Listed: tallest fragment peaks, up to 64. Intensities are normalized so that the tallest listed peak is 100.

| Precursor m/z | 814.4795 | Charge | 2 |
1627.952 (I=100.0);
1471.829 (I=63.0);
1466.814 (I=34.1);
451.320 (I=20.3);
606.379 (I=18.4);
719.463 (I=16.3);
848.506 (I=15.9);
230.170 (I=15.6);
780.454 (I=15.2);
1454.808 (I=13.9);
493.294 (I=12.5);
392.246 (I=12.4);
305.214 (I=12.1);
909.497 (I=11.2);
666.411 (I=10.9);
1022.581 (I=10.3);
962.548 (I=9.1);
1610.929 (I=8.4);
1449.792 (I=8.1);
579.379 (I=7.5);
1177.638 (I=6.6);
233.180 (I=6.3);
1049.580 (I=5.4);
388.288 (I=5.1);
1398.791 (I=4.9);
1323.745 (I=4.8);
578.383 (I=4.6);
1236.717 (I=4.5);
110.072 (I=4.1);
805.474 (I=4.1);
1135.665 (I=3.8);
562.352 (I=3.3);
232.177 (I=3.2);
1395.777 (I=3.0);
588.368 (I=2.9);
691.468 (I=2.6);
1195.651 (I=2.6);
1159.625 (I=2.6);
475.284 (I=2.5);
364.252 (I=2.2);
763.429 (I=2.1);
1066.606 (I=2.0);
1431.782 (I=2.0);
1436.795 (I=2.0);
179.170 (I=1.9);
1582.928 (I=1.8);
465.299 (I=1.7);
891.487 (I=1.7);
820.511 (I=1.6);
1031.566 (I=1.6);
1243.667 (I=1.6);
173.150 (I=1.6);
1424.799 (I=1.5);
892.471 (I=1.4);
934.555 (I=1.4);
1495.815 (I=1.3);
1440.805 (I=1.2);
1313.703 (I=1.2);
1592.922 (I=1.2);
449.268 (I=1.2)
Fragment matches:
y1: 451.320
y2: 579.379
y3: 666.411
y4: 780.454
y5: 909.497
y6: 1022.581
y7: 1135.665
y8: 1236.717
b1: 392.246
b2: 493.294
b3: 606.379
b4: 719.463
b5: 848.506
b6: 962.548
b7: 1049.580
b8: 1177.638
y2-NH3: 562.352
y4-NH3: 763.429
y5-H2O: 891.487
y5-NH3: 892.471
b2-H2O: 475.284
b3-H2O: 588.368
b7-H2O: 1031.566
b8-H2O: 1159.625
a1: 364.252
a2: 465.299
a3: 578.383
a4: 691.468
a5: 820.511
a6: 934.555
prec-H2O++: 805.474
prec: 1627.952
cleaved tag: 305.214
Matches: {"(tmtpro)-STLLENSQK(tmtpro)": 0.99}
Modifications: a TMTpro tag on the N-terminus and a TMTpro tag on K9 | Mass error: +0.4 ppm | Share of listed intensity explained: 62% | Backbone bonds with an ion: 8 of 8 | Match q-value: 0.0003 | Observed mass: 1626.944 Da

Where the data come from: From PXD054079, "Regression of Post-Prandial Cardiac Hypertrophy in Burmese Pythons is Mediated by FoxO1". The biological material was derived from Python bivittatus. Experimental condition: material: heart ventricle tissue; mixed: pooled feeding timepoints (TMT multiplex). Enzyme used for proteolysis: trypsin. MS used: Q Exactive HF-X. Where isotope peaks gave a fragment's charge, it was converted to its singly charged m/z.